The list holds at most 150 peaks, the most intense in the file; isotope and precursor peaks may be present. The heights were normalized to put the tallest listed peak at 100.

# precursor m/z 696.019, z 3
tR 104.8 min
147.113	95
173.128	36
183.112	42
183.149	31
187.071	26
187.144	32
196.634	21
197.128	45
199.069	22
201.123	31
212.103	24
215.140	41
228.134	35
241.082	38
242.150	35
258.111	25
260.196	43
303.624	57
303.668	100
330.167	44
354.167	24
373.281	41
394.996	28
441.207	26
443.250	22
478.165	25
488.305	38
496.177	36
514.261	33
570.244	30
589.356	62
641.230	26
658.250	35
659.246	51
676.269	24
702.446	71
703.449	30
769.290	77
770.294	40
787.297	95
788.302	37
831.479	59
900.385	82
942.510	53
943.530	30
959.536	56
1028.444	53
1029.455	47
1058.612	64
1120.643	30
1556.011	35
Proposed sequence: ENDHYQLQVQELTDLLK, probability 99%
Mods: none | Elemental formula: C91H144N24O32 | Cleavages seen: 13 of 16 | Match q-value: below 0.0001 | Organism: Homo sapiens | Order taken from the database: E1-H4
Fragment annotation:
147.113  y1
187.144  y3^2
197.128  internal-LT-H2O
215.140  internal-LT
228.134  internal-QV
242.150  internal-QL
260.196  y2
330.167  internal-LTD
373.281  y3
443.250  internal-LTDL
478.165  b4-H2O
488.305  y4
496.177  b4
589.356  y5
641.230  b5-H2O
659.246  b5
702.446  y6
703.449  y6 iso1
769.290  b6-H2O
770.294  b6-H2O iso1
787.297  b6
788.302  b6 iso1
831.479  y7
900.385  b7
942.510  y8-NH3
959.536  y8
1028.444  b8
1029.455  b8 iso1
1058.612  y9

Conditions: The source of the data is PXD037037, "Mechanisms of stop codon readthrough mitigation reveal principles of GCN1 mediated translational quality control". Species listed for the study: Caenorhabditis elegans and Homo sapiens. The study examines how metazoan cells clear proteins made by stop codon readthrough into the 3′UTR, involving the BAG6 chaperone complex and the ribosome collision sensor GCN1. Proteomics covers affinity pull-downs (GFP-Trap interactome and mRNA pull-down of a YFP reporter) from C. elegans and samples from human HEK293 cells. enzyme=trypsin. Instrument used: Q Exactive HF. Fragmentation used: HCD.